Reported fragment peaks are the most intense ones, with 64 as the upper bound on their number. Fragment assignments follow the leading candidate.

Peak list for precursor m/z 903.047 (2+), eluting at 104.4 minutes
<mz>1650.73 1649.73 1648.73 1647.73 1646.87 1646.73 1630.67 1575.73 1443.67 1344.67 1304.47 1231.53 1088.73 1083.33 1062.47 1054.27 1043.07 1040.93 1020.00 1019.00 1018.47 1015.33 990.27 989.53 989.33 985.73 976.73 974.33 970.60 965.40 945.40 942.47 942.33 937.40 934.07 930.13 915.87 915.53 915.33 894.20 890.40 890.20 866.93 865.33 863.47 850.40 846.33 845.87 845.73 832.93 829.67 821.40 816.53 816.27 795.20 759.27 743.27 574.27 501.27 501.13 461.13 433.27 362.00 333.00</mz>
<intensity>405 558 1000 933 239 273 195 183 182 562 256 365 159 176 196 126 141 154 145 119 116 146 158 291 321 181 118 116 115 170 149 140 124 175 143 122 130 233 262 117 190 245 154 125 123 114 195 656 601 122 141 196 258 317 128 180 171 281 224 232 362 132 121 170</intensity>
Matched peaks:
m/z 501.13: y4
m/z 743.27: y6
m/z 890.20: y7
m/z 989.33: y8
m/z 1231.53: y9
m/z 1344.67: y10
m/z 1443.67: y11
m/z 362.00: b1
m/z 461.13: b2
m/z 574.27: b3
m/z 816.27: b4
m/z 915.33: b5
m/z 1062.47: b6
m/z 1304.47: b8
m/z 1630.67: b11
m/z 433.27: a2
m/z 894.20: precursor-H2O²⁺
Candidate sequences:
1. (tmtpro)-GVLK(glut)VFLENVIR (confidence 90%)
Monoisotopic mass: 1804.0783 Da
Cleavages seen: 8 of 11
Neutral mass: 1804.079 Da
Residues whose order the peaks leave open: L7-E8, N9-I11

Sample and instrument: Organism: Homo sapiens. Sample details: material: pluripotent stem cell chromatin; extract: anti-PCGF3+5 chromatin immunoprecipitation (RIME). The protease used was trypsin. Precursors were fragmented using CID; instrument: Orbitrap Fusion Lumos. Fragment masses are of low resolution, good to about 0.5 m/z.